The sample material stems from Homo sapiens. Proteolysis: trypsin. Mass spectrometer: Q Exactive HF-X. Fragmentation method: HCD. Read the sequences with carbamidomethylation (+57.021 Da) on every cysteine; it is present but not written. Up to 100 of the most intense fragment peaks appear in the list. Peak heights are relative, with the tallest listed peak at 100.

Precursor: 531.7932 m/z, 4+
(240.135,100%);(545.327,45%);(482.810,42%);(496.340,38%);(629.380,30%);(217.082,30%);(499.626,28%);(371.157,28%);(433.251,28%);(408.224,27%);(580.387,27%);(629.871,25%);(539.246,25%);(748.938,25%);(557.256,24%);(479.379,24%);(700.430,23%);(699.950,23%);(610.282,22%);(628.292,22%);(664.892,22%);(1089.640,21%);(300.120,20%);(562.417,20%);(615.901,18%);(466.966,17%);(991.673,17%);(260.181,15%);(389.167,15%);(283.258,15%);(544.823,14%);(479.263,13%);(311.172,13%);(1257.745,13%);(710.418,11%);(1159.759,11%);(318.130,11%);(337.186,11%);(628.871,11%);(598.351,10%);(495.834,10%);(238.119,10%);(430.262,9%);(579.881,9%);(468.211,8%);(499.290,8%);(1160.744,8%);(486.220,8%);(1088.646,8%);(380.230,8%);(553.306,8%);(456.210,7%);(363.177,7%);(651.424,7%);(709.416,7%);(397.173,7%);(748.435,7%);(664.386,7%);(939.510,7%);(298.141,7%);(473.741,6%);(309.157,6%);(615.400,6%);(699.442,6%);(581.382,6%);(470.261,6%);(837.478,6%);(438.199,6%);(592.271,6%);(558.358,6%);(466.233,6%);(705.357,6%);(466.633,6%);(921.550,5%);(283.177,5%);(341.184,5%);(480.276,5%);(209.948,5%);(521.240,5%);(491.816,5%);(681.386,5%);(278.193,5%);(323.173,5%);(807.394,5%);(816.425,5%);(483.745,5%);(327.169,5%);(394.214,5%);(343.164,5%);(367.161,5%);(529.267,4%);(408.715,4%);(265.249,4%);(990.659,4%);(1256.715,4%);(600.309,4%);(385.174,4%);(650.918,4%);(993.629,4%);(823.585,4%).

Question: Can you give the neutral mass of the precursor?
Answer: Taking the proton mass 1.00728 off the m/z and then multiplying by 4 gives 2123.144 Da.

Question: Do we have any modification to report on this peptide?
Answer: Yep: a SILAC label on K16, phosphorylation on T17, a SILAC label on K20 and a SILAC label on K21.

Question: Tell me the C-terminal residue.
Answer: Lysine, i.e. K.

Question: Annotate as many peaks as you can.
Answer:
* 283.26 = y2
* 479.38 = y4
* 921.55 = y7
* 1089.64 = y9
* 545.33 = y9++
* 1257.75 = y11
* 664.89 = y12++
* 748.94 = y14++
* 499.63 = y14+++
* 217.08 = b2
* 318.13 = b3
* 389.17 = b4
* 486.22 = b5
* 557.26 = b6
* 628.29 = b7
* 265.25 = y2-H2O
* 562.42 = y5-H3PO4
* 823.59 = y7-H3PO4
* 991.67 = y9-H3PO4
* 496.34 = y9-H3PO4++
* 1159.76 = y11-H3PO4
* 580.39 = y11-H3PO4++
* 615.90 = y12-H3PO4++
* 651.42 = y13-H3PO4++
* 699.95 = y14-H3PO4++
* 300.12 = b3-H2O
* 371.16 = b4-H2O
* 468.21 = b5-H2O
* 539.25 = b6-H2O
* 610.28 = b7-H2O
* 240.14 = internal APA
* 298.14 = internal PAE
* 311.17 = internal APAA
* 337.19 = internal PAAP
* 341.18 = internal TAPA
* 408.22 = internal PAAPA
* 430.26 = internal PAEK[+4.0251]
* 466.23 = internal PAPAE
* 479.26 = internal PAAPAA
* 598.35 = internal PAPAEK[+4.0251]

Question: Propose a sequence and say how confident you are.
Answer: SETAPAAPAAPAPAEK[+4.0251]T[+79.9663]PVK[+4.0251]K[+4.0251] 99%

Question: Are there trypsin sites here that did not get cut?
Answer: Zero missed sites.

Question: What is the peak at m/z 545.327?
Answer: Assignment for m/z 545.327: y9++, i.e. the last 9 residues (PAEKTPVKK), charge 2+.

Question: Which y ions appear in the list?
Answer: y2, y4, y7, y9, y11, y12 and y14.